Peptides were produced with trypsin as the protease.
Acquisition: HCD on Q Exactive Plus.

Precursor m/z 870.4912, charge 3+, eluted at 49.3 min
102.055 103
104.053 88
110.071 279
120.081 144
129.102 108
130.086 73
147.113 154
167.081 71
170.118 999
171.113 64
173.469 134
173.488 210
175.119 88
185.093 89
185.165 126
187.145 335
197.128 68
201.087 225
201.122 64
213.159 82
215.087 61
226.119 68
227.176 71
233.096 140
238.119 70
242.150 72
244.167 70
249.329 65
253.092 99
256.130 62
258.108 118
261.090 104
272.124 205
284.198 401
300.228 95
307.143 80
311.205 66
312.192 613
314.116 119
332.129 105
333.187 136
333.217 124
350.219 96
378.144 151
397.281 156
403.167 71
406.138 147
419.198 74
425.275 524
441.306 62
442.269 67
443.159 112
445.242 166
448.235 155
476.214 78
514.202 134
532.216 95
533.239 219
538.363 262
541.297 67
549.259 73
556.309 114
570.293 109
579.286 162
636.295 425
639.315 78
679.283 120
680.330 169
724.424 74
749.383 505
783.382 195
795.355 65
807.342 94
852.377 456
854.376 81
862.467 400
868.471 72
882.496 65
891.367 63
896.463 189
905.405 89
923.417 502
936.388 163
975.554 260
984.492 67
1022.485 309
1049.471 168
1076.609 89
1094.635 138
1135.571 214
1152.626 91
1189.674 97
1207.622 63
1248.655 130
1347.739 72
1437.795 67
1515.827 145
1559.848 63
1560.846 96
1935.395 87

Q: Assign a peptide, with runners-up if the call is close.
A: LGASNLPAGISLPASAK[+86.0368]LLLSTDSAR
ID confidence: fairly confident

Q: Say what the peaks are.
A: 171.11 is b(2), 175.12 is y(1), 242.15 is b(3), 333.19 is y(3), 549.26 is y(5), 556.31 is b(6), 636.30 is y(6), 749.38 is y(7), 862.47 is y(8), 975.55 is y(9), 1076.61 is b(12)-H2O, 1094.64 is b(12), 1189.67 is y(10), 1347.74 is y(12), 1515.83 is y(14)

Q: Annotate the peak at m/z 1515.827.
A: m/z 1515.827, ion y(14), the last 14 residues (PASAKLLLSTDSAR), charge 1+.